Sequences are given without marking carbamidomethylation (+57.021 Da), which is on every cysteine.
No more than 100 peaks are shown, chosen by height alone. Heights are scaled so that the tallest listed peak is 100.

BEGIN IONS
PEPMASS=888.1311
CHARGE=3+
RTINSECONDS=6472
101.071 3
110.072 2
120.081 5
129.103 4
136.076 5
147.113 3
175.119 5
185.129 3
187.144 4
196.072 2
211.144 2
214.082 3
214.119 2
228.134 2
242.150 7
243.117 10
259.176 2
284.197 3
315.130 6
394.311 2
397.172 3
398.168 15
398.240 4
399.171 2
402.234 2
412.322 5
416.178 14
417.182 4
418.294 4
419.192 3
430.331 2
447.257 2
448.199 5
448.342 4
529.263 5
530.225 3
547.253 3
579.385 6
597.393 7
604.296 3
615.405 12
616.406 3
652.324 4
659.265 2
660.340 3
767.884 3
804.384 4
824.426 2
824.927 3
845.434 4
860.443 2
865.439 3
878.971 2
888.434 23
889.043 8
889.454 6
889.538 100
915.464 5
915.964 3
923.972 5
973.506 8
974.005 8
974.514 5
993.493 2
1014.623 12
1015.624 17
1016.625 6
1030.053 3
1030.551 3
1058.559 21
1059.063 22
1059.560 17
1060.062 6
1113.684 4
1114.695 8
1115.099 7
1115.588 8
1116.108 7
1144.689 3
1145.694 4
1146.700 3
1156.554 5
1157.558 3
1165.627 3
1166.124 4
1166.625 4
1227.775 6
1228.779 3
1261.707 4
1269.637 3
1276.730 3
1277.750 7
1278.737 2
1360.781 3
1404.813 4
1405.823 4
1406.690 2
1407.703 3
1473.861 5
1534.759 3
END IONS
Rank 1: [Carbamyl]-STTTIGLVQALGAHLYQNVFACVR
Estimated confidence: firm, 99%
Modifications: carbamylation on the N-terminus
Calculated monoisotopic mass: 2661.3697 Da
Cleavages seen: 15 of 23
Protein: C-1-tetrahydrofolate synthase, cytoplasmic (MTHFD1, P11586)
Protein positions: 387-410
Residues whose order the peaks leave open: S1-T3, T4-I5, Q9-A10, G12-A13, N18-V19, F20-A21, C22-V23
Peak assignments: {"101.07": "immonium Q", "110.07": "immonium H", "120.08": "immonium F", "136.08": "immonium Y", "175.12": "y1", "214.08": "b2-H2O", "242.15": "int. ALG", "284.20": "int. IGL", "315.13": "b3-H2O", "398.24": "int. GLVQ", "416.18": "b4-H2O", "417.18": "b4-H2O isotope", "529.26": "b5-H2O", "604.30": "b6", "652.32": "y5", "767.88": "y13++", "824.43": "y14++", "865.44": "y7", "915.46": "y16-NH3++", "915.96": "y16-NH3++ isotope", "923.97": "y16++", "973.51": "y17++", "974.01": "y17++ isotope", "974.51": "y17++ 2nd isotope", "993.49": "y8", "1030.05": "y18++", "1030.55": "y18++ isotope", "1058.56": "y19++", "1059.06": "y19++ isotope", "1059.56": "y19++ 2nd isotope", "1060.06": "y19++ 3rd isotope", "1115.10": "b21++", "1156.55": "y9", "1157.56": "y9 isotope", "1165.63": "y21++", "1166.12": "y21++ isotope", "1166.63": "y21++ 2nd isotope", "1269.64": "y10", "1406.69": "y11", "1534.76": "y13"}

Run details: Material from Homo sapiens was analysed. Enzymatic digestion was performed using trypsin. The peptide ions were fragmented by HCD.